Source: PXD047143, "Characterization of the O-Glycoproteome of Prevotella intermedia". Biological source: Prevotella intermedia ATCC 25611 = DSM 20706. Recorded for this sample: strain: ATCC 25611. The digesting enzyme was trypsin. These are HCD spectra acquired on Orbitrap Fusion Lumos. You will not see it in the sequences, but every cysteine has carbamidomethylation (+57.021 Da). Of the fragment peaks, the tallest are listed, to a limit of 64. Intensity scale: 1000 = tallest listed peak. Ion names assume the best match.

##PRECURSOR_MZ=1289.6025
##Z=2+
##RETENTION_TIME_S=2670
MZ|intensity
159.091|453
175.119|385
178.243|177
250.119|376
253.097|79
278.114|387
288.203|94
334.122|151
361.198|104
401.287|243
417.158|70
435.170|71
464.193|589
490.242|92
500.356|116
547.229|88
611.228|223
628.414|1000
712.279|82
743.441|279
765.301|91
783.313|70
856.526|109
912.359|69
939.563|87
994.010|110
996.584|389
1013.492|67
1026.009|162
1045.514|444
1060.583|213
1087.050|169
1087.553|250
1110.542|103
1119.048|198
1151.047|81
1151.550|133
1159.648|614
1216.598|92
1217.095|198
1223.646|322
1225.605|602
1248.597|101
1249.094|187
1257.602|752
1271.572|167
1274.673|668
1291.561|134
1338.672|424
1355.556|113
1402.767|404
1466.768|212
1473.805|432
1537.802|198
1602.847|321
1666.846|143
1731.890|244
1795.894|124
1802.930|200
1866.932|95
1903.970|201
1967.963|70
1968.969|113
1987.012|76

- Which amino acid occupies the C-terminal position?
  R, that is, arginine.

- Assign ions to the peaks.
  y1 at 175.119, y2 at 288.203, y3 at 401.287, y4 at 500.356, y5 at 628.414, y6 at 743.441, y7 at 856.526, y9 at 1060.583, y10 at 1223.646, y11 at 1338.672, y12 at 1466.768, y13 at 1537.802, y14 at 1666.846, y15 at 1795.894, y16 at 1866.932, y17 at 1967.963, y19 2+ at 1151.047, b2 at 278.114, b3 at 464.193, b4 at 611.228, b5 at 712.279, b6 at 783.313, b7 at 912.359, b11 at 1355.556, y8-CH4SO at 939.563, y9-CH4SO at 996.584, y10-CH4SO at 1159.648, y11-CH4SO at 1274.673, y12-CH4SO at 1402.767, y13-CH4SO at 1473.805, y14-CH4SO at 1602.847, y15-CH4SO at 1731.890, y16-CH4SO at 1802.930, y17-CH4SO at 1903.970, y19-CH4SO 2+ at 1119.048, b4-CH4SO at 547.229, b6-H2O at 765.301, b11-CH4SO at 1291.561, a2 at 250.119, prec-CH4SO 2+ at 1257.602, int. WM[Oxidation] at 334.122, int. WM[Oxidation]T-H2O at 417.158, int. WM[Oxidation]T at 435.170, W immonium at 159.091, y19 2+ isotope at 1151.550, y17 isotope at 1968.969

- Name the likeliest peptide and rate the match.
  * NYWM[Oxidation]TAEEAKDYGM[Oxidation]IDQVLIR, probability 0.99

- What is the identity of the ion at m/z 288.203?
  Ion: y2. m/z: 288.203. Corresponds to the last 2 residues (IR), charge 1+.

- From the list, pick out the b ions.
  b2, b3, b4, b5, b6, b7 and b11.

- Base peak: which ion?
  Ion: y5. m/z: 628.414. Corresponds to the last 5 residues (QVLIR), charge 1+.